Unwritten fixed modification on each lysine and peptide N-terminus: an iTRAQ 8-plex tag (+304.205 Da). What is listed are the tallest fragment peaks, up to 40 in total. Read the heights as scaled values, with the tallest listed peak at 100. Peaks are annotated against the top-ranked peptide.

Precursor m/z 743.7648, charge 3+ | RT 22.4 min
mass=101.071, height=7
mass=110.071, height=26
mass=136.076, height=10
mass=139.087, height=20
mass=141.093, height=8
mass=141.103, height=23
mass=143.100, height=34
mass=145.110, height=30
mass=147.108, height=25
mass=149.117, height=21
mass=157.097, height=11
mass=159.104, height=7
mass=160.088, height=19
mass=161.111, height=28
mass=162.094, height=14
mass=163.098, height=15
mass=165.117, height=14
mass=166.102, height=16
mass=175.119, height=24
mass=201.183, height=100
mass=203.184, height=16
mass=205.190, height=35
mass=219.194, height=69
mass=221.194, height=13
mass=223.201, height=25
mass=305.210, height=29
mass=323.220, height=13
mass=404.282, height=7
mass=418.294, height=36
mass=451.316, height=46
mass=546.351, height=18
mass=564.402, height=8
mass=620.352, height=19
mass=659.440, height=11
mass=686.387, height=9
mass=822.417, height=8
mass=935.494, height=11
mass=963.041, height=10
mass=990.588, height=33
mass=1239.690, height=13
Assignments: y1 +K 451.316, y2 +I 564.402, y6 990.588, b1 +I 418.294, b2 +Q 546.351, b3 +I 659.440, b8 1239.690, b8 2+ 620.352, imm Q 101.071, intact tag 305.210
Putative IDs:
* IQIPRPDDPSNQIK	0.90
Modifications: only the fixed ones | Calculated mass: 2228.2738 Da | Mass error: -0.6 ppm | Share of listed intensity explained: 25% | Taxon: Acanthochromis polyacanthus | Precursor neutral mass: 2228.273 Da

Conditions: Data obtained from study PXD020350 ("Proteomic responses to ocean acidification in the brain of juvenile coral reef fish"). The sample is from Acanthochromis polyacanthus. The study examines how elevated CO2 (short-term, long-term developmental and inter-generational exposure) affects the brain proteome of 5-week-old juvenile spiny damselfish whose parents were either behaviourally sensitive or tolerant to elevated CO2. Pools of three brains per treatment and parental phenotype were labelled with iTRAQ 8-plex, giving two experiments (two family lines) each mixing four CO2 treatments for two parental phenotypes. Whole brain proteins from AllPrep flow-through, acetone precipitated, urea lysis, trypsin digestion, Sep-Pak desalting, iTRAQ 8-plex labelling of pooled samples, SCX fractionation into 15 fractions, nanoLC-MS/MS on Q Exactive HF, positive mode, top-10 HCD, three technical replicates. Experimental condition: material: whole brain; time: juvenile, 5 weeks old; extract: protein, tryptic peptides, SCX fractionated; mixed channels: control and elevated CO2 (short-term, long-term, inter-generational) for sensitive and tolerant parental phenotypes. Proteins were subjected to digestion with trypsin. Instrument of acquisition: Q Exactive HF.